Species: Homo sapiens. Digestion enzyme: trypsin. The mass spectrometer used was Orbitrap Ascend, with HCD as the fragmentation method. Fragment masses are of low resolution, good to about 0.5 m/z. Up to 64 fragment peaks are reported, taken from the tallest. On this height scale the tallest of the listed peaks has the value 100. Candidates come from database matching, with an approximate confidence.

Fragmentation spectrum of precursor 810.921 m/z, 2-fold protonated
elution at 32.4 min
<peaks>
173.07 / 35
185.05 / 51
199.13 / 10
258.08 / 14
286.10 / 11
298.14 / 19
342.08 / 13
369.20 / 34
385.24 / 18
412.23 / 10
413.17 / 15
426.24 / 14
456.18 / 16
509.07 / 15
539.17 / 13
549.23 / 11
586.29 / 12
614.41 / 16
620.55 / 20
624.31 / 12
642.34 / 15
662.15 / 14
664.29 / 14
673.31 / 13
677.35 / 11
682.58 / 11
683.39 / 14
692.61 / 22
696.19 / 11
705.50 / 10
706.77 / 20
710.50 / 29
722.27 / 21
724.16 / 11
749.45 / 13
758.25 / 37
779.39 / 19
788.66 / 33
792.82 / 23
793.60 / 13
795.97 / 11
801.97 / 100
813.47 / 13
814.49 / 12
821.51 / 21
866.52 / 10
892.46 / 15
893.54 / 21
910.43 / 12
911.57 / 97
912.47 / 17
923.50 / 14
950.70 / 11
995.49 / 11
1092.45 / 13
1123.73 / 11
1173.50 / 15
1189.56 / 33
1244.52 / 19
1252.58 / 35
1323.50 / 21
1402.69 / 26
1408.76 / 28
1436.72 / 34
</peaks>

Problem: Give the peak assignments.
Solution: 173.07 (a2), 185.05 (y1), 258.08 (b3), 298.14 (y2), 369.20 (y3), 412.23 (b5-18), 456.18 (y9^2), 539.17 (y10^2), 682.58 (y13^2), 683.39 (y7), 779.39 (a8), 801.97 (precursor-18^2), 910.43 (a9), 911.57 (y9), 912.47 (y9 isotope), 995.49 (b10), 1252.58 (b13), 1323.50 (b14), 1402.69 (y14-18), 1436.72 (b15)

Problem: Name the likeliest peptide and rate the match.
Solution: SIGTANR[+10.0083]PMGAGEALR[+10.0083]
Certainty: 0.99
Alternative assignments: n/a

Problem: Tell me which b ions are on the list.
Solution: b3, b10, b13, b14 and b15.